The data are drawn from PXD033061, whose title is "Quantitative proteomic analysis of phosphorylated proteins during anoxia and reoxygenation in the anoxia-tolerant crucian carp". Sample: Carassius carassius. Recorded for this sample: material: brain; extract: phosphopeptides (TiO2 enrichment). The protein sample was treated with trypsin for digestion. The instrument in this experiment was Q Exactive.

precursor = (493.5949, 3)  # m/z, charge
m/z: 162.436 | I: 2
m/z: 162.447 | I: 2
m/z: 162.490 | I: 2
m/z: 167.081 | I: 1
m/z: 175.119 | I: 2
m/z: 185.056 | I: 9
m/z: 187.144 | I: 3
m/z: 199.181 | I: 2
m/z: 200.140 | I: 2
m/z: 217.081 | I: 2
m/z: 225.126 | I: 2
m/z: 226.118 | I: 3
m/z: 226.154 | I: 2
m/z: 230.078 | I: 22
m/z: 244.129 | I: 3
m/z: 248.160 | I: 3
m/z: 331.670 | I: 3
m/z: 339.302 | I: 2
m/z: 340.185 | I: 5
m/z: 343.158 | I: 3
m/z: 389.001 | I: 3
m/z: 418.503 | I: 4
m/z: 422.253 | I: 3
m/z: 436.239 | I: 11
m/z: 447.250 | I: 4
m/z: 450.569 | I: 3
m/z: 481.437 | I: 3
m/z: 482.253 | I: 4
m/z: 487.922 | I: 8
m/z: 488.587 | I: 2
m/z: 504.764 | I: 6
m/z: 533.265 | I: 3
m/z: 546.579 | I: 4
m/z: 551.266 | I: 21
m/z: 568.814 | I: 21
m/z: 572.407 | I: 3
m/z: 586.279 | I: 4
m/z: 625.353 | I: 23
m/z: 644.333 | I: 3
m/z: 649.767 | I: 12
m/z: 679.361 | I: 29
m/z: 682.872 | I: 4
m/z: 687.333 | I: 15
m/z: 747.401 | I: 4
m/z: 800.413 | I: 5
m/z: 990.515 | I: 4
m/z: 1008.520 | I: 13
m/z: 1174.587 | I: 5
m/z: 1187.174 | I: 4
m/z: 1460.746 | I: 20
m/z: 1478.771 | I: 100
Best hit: DNLKDTIKDTSTK (very high, 99%)
Elemental formula: C61H107N17O25; Calculated mass: 1477.7624 Da; Share of listed intensity explained: 72%; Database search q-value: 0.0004; Order not fixed by the main ion series: D1-N2, T10-S11, T12-K13
Assigned peaks: 248.160 y2 +TK | 436.239 y4 +TS | 551.266 y5 +D | 679.361 y6 +K | 340.185 y6^2+ | 447.250 y8^2+ +TI | 1008.520 y9 +D | 504.764 y9^2+ | 568.814 y10^2+ +K | 625.353 y11^2+ +L | 230.078 b2 +DN | 343.158 b3 +L | 586.279 b5 +KD | 687.333 b6 +T | 800.413 b7 +I | 331.670 y6-NH3^2+ | 990.515 y9-H2O | 487.922 parent-NH3^3+ | 1478.771 parent | 217.081 int. DT | 244.129 int. KD